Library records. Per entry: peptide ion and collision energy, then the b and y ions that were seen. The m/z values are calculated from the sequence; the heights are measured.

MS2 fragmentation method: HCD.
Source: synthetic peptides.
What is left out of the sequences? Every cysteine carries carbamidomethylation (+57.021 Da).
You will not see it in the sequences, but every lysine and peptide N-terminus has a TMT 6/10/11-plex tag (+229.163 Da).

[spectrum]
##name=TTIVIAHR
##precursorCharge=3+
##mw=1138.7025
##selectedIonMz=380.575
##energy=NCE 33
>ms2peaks
156.593, 0.07 "y2^2" | 175.119, 0.56 "y1" | 192.111, 0.07 "y3^2" | 248.653, 0.09 "y4^2" | 298.187, 0.02 "y5^2" |
312.178, 0.23 "y2" | 331.218, 0.19 "b1" | 383.215, 0.87 "y3" | 432.266, 1.00 "b2" | 496.299, 0.68 "y4" |
545.350, 0.70 "b3" | 595.367, 0.17 "y5" | 644.418, 0.21 "b4" | 757.502, 0.01 "b5"

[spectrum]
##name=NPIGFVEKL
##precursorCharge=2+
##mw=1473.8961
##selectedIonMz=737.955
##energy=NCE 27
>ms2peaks
344.213, 1.00 "b1" | 441.266, 0.04 "b2" | 489.360, 0.16 "y2" | 554.350, 0.17 "b3" | 566.352, 0.09 "y8^2" |
611.371, 0.06 "b4" | 618.402, 0.09 "y3" | 672.408, 0.25 "b8^2" | 717.471, 0.09 "y4" | 758.440, 0.09 "b5" |
857.508, 0.05 "b6" | 864.539, 0.04 "y5" | 921.561, 0.17 "y6" | 986.551, 0.07 "b7" | 1034.645, 0.02 "y7" |
1131.698, 0.44 "y8"

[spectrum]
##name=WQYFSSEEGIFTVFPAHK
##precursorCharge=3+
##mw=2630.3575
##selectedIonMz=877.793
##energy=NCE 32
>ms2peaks
257.171, 0.12 "y2^2" | 292.690, 0.05 "y3^2" | 341.216, 0.32 "y4^2" | 376.276, 0.22 "y1" | 414.750, 0.21 "y5^2" |
416.250, 0.04 "b1" | 464.284, 0.04 "y6^2" | 513.335, 0.21 "y2" | 514.808, 0.04 "y7^2" | 544.308, 0.07 "b2" |
584.372, 0.12 "y3" | 588.342, 0.07 "y8^2" | 681.424, 1.00 "y4" | 707.371, 0.10 "b3" | 828.493, 0.40 "y5" |
854.440, 0.18 "b4" | 927.561, 0.09 "y6" | 941.472, 0.09 "b5" | 1028.609, 0.08 "y7" | 1157.547, 0.08 "b7" |
1175.677, 0.07 "y8" | 1286.589, 0.06 "b8" | 1343.611, 0.23 "b9" | 1456.695, 0.07 "b10"

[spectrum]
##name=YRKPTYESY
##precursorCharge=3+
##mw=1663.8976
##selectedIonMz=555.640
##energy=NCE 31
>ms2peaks
182.081, 0.87 "y1" | 269.113, 0.63 "y2" | 453.800, 0.34 "b3^2" | 552.850, 0.12 "b5^2" | 634.382, 0.13 "b6^2" |
636.843, 0.13 "y8^2" | 698.903, 1.00 "b7^2" | 742.419, 0.64 "b8^2" | 759.320, 0.12 "y6"